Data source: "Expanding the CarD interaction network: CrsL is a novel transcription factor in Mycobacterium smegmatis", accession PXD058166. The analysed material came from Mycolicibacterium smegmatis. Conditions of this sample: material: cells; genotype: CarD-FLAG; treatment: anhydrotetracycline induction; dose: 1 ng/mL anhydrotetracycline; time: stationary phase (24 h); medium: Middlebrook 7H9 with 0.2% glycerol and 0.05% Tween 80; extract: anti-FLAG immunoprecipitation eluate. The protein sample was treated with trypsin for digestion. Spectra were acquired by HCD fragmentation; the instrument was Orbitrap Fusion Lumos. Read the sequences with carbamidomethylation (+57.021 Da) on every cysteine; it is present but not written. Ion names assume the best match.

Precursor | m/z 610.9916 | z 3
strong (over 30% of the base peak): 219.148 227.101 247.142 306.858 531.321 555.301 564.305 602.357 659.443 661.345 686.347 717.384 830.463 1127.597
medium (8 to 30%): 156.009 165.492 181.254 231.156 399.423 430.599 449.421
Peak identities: 717.384 = y7, 531.321 = y5, 602.357 = y6, 564.305 = y11(2+), 219.148 = a2, 1127.597 = y11, 830.463 = y8, 686.347 = b7-18, 227.101 = internal PE, 555.301 = y11-18(2+), 247.142 = b2
Match: FVAGETVPEALDATAALR (0.90)
Molecular formula: C81H131N21O27
Precursor mass error: +0.4 ppm
Explained intensity: 66%
Backbone bonds with an ion: 6 of 17
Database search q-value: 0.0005
Organism: Mycolicibacterium smegmatis
Stretches of unproven order: F1-V2, A3-V7, P8-A10, T14-R18